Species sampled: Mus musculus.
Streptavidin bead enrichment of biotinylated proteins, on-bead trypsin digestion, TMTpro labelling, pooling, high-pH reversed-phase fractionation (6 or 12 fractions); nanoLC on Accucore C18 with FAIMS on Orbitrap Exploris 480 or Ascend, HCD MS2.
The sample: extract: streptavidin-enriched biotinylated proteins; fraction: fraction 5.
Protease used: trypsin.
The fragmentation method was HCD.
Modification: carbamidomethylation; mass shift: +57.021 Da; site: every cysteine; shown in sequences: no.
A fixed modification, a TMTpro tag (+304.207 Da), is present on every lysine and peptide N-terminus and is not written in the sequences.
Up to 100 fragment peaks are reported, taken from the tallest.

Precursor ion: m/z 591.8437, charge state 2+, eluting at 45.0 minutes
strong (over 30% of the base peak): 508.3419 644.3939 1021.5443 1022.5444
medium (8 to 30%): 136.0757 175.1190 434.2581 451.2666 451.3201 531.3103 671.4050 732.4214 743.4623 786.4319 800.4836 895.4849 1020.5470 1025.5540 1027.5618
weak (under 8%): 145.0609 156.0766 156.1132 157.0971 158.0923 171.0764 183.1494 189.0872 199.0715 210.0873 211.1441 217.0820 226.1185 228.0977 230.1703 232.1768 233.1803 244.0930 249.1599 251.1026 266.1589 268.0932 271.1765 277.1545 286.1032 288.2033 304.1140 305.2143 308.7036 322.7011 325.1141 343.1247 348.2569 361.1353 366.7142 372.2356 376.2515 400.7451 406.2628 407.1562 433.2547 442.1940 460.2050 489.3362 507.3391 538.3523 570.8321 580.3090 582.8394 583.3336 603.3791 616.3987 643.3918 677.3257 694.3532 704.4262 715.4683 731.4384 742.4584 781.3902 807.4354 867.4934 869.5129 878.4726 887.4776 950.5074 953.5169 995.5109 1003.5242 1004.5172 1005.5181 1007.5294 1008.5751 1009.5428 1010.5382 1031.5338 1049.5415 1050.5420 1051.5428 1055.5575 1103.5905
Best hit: ALNEYLR
Reliability: very strong
Could also be: none in contention
Mods: only the fixed ones; Elemental formula: C47[13C]7H88N12[15N]2O15; Theoretical neutral mass: 1181.6729 Da; Backbone bonds with an ion: 6 of 6; Cleavage: one end was not made by the enzyme
Labelled peaks: 136.0757 immonium Y, 158.0923 y1-NH3+, 175.1190 y1+, 271.1765 y2-NH3+, 288.2033 y2+, 305.2143 cleaved tag, 348.2569 a1+, 376.2515 b1+, 407.1562 internal NEY, 433.2547 y3-H2O+, 451.2666 y3+, 489.3362 b2+, 580.3090 y4+, 582.8394 p-H2O++, 583.3336 p-NH3++, 603.3791 b3+, 677.3257 y5-NH3+, 694.3532 y5+, 704.4262 a4+, 732.4214 b4+, 807.4354 y6+, 867.4934 a5+, 895.4849 b5+, 1008.5751 b6+